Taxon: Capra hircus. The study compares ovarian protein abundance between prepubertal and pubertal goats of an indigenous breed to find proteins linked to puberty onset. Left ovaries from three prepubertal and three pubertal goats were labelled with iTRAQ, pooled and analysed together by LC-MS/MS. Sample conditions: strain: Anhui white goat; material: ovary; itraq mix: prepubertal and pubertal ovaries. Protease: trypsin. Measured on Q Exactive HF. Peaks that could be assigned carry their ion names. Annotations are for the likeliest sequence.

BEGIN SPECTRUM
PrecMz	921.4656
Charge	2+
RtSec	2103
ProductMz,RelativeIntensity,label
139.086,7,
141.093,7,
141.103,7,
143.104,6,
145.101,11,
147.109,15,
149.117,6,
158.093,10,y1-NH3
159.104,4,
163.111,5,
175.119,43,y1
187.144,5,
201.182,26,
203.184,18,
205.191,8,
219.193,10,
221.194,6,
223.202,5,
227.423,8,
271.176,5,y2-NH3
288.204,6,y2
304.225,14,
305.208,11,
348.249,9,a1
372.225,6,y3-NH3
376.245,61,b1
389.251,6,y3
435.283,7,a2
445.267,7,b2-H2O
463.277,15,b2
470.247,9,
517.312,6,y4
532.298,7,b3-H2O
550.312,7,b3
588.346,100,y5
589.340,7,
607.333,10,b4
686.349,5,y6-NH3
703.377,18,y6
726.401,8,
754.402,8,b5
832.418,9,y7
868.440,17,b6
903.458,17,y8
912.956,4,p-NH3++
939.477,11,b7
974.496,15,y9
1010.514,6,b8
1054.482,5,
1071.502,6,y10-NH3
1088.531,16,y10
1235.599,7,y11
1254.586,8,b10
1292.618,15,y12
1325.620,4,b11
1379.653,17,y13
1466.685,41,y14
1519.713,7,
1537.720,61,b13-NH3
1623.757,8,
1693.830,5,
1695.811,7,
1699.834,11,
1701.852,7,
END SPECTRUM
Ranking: {"(+304.21)-ASSGFNAAEDAQTLR": "very high"}
Mods: an iTRAQ 8-plex tag on the N-terminus
Calculated mass: 1840.9222 Da
Precursor error: -3.0 ppm
Bonds covered: 14 of 14
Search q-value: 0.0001
Neutral mass: 1840.917 Da
Order taken from the database: none